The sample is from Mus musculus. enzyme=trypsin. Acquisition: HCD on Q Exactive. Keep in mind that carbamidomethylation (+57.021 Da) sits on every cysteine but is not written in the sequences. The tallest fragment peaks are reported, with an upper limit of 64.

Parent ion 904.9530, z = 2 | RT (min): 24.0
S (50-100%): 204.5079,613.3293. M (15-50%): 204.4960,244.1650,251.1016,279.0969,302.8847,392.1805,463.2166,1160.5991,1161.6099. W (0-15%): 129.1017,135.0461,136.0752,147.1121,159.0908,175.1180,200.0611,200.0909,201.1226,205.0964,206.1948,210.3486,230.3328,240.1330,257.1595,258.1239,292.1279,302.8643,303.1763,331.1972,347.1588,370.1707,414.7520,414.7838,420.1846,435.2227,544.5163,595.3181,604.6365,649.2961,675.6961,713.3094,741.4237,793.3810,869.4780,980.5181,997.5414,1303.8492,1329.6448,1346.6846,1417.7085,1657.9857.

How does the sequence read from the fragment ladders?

The neutral mass of the precursor (m/z 904.9530, 2+) is 1807.891 Da.

y series, C-terminal residue first, counted from water plus a proton (19.018):
y1 147.1121: +128.0943 = K
y2 244.1650: +97.0529 = P
y3 331.1972: +87.0322 = S
y? 613.3293: +282.1321 = residues left unassigned
y? 741.4237: +128.0944 = K
y? 869.4780: +128.0543 = Q
y? 997.5414: +128.0634 = Q
y? 1160.5991: +163.0577 = Y
y? 1346.6846: +186.0855 = W
y? 1417.7085: +71.0239 = A
The whole peptide (MH+) lies 391.19 above the last y ion, matching residues left unassigned

b series read N-terminus first; origin at a proton (1.007):
b2 279.0969: +278.0896 = possibly D + Y, or F + M, or M + M(+15.99) (order not shown)
b3 392.1805: +113.0836 = L/I
b4 463.2166: +71.0361 = A
b5 649.2961: +186.0795 = W

What the steps support is [gap 278.0896]LAWYQQK[gap 282.1321]SPK; they leave the rest open. I and L are not distinguished.

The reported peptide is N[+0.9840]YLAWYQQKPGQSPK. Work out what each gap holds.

Gap 278.0896 -> N[+0.9840]Y (278.090)
Gap 282.1321 -> PGQ (282.133)
The peptide's calculated mass is 1807.889 Da.

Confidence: almost certain, 98%
Fragment matches: [(129.10, "y1-18"), (136.08, "immonium Y"), (147.11, "y1"), (159.09, "immonium W"), (244.17, "y2"), (251.10, "a2"), (257.16, "internal QK"), (258.12, "internal AW"), (279.10, "b2"), (292.13, "internal YQ"), (331.20, "y3"), (370.17, "internal PGQS"), (392.18, "b3"), (420.18, "internal YQQ"), (435.22, "a4"), (463.22, "b4"), (595.32, "y6-18"), (613.33, "y6"), (649.30, "b5"), (741.42, "y7"), (869.48, "y8"), (980.52, "y9-17"), (997.54, "y9"), (1160.60, "y10"), (1161.61, "y10 M+1"), (1329.64, "y11-17"), (1346.68, "y11"), (1417.71, "y12")]